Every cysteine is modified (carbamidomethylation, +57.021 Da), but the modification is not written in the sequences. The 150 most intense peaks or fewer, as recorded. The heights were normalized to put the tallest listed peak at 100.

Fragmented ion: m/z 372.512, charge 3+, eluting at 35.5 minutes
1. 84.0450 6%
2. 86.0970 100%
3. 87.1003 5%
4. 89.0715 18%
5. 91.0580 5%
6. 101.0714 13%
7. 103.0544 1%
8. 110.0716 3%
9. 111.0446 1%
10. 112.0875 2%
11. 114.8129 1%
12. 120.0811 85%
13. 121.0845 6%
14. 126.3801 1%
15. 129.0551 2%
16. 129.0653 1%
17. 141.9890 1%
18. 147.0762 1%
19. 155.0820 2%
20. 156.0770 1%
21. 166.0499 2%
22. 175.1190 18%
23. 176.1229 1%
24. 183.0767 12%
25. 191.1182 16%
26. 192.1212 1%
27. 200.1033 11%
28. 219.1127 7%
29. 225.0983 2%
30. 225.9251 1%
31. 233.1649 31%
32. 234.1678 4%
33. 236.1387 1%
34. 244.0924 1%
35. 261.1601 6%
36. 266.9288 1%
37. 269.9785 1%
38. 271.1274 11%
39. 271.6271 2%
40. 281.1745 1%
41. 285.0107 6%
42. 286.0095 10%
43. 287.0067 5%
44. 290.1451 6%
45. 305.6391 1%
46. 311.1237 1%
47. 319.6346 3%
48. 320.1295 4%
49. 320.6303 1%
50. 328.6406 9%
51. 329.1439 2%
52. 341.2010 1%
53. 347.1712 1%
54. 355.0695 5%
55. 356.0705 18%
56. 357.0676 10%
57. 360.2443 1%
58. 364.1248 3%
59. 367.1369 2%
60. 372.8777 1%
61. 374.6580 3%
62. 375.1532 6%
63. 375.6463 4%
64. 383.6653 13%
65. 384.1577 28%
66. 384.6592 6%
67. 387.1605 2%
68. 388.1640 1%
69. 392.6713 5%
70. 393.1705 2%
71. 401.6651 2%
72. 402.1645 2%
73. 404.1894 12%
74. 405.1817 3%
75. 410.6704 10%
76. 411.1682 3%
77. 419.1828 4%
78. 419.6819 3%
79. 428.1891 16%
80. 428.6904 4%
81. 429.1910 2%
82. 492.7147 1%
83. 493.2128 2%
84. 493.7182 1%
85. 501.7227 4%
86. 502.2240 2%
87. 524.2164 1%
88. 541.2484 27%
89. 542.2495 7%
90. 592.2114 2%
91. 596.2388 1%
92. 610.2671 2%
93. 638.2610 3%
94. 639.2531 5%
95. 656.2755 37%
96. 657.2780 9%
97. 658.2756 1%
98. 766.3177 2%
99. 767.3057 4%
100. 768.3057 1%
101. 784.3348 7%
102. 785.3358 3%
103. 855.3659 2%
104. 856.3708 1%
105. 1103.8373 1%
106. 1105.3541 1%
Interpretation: LFAQN[Deamidated]HNDR
Assignment confidence: confident, 99%
Matched intensity: 79% | Bonds covered: 8 of 8 | Measured neutral mass: 1114.514 Da | Stretches of unproven order: none
Peaks accounted for: 86.0970 immonium L/I, 120.0811 immonium F, 656.2755 y5, 233.1649 a2, 384.1577 y6-NH3^2, 541.2484 y4, 175.1190 y1, 191.1182 int. FA-CO, 428.1891 y7^2, 383.6653 y6-H2O^2, 101.0714 immonium Q, 404.1894 y3, 271.1274 y4^2, 200.1033 int. AQ, 328.6406 y5^2, 657.2780 y5+i, 784.3348 y6, 542.2495 y4+i, 219.1127 int. FA, 384.6592 y6-NH3^2+i, 290.1451 y2, 121.0845 immonium F+i, 84.0450 immonium Q-NH3, 261.1601 b2, 87.1003 immonium L/I+i, 392.6713 y6^2, 639.2531 y5-NH3, 428.6904 y7^2+i, 419.1828 y7-H2O^2, 501.7227 y8^2, 767.3057 y6-NH3, 234.1678 a2+i, 320.1295 y5-NH3^2, 419.6819 y7-H2O^2+i, 638.2610 y5-H2O, 319.6346 y5-H2O^2, 785.3358 y6+i, 405.1817 b7-NH3^2, 110.0716 immonium H, 271.6271 y4^2+i, 393.1705 y6^2+i, 855.3659 y7, 502.2240 y8^2+i, 112.0875 immonium R-NH3, 766.3177 y6-H2O, 493.2128 y8-NH3^2, 387.1605 y3-NH3, 429.1910 y7^2+2i, 329.1439 y5^2+i, 367.1369 int. N[Deamidated]HN, 768.3057 y6-NH3+i, 492.7147 y8-H2O^2, 658.2756 y5+2i, 493.7182 y8-NH3^2+i, 176.1229 y1+i, 244.0924 int. QN[Deamidated], 856.3708 y7+i, 524.2164 y4-NH3, 320.6303 y5-NH3^2+i, 192.1212 int. FA-CO+i, 347.1712 int. FAQ

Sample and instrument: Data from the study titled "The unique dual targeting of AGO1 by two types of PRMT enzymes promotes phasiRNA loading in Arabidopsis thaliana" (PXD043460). The analysed material came from Arabidopsis thaliana. The study examines arginine methylation of the Arabidopsis silencing effector AGO1 and the PRMT enzymes responsible. An AGO1 protein band excised from SDS-PAGE was digested and analysed by LC-MS/MS to map symmetric and asymmetric arginine dimethylation sites. The sample: extract: in-gel trypsin digest. Enzymatic digestion was performed using trypsin. The instrument in this experiment was Q Exactive.